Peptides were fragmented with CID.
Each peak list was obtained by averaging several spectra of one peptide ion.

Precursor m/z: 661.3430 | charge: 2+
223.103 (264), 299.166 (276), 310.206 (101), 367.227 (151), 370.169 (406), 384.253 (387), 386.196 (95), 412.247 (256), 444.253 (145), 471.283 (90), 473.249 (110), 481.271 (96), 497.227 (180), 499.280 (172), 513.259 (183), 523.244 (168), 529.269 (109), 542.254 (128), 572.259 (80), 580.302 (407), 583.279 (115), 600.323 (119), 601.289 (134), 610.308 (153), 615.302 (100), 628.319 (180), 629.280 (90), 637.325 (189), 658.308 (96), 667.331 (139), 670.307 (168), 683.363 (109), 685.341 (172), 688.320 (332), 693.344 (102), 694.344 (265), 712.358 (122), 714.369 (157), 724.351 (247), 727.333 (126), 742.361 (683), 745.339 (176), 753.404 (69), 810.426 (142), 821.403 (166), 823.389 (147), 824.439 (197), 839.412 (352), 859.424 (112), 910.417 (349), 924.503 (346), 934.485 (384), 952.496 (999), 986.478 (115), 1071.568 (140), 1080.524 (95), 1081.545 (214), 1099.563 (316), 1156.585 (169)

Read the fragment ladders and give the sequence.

Precursor at m/z 661.3430 and 2+, hence neutral mass 1320.671 Da.

The y ions, taken from the C-terminus, build up from water plus a proton (19.018):
y2 223.103: +204.085 = a gap (could be F + G, in either order)
y3 370.169: +147.066 = F
y5 580.302: +210.133 = a gap (could be L/I + P, in either order)
y6 637.325: +57.023 = G
y7 694.344: +57.019 = G
y8 823.389: +129.045 = E
y9 910.417: +87.028 = S
y11 1080.524: +170.107 = a gap (could be A + V, or G + L/I, in either order)
From: last y ion; to: whole peptide (MH+); difference: 241.15 = a gap (could be L/I + Q, in either order)

Beginning at a proton (1.007), read the b ions from the N-terminus:
b? 299.166: +298.159 = residues not identified by this step
b? 412.247: +113.081 = L/I
b? 499.280: +87.033 = S
b? 628.319: +129.039 = E
b? 685.341: +57.022 = G
b? 742.361: +57.020 = G
b? 839.412: +97.051 = P
b? 952.496: +113.084 = L/I
b? 1099.563: +147.067 = F
b? 1156.585: +57.022 = G
Final b -> MH+ less water: 147.08 = F

From b 299.166, y 1080.524 and the neutral mass: 57.00 = G

Putting the steps together: [gap 241.15]GLSEGGPLFGF. This is not a full sequence. Any L could be I.

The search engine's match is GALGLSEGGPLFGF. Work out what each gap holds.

241.15 Da is GAL, whose residues add up to 241.143.
The peptide's calculated mass is 1320.671 Da.

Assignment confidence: high, 99%
Explained peaks: 223.103 = y2, 299.166 = b4, 370.169 = y3, 384.253 = a5, 412.247 = b5, 471.283 = a6, 481.271 = b6-H2O, 499.280 = b6, 580.302 = y5, 600.323 = a7, 610.308 = b7-H2O, 628.319 = b7, 637.325 = y6, 667.331 = b8-H2O, 685.341 = b8, 694.344 = y7, 714.369 = a9, 724.351 = b9-H2O, 742.361 = b9, 821.403 = b10-H2O, 823.389 = y8, 839.412 = b10, 910.417 = y9, 924.503 = a11, 934.485 = b11-H2O, 952.496 = b11, 1071.568 = a12, 1080.524 = y11, 1081.545 = b12-H2O, 1099.563 = b12, 1156.585 = b13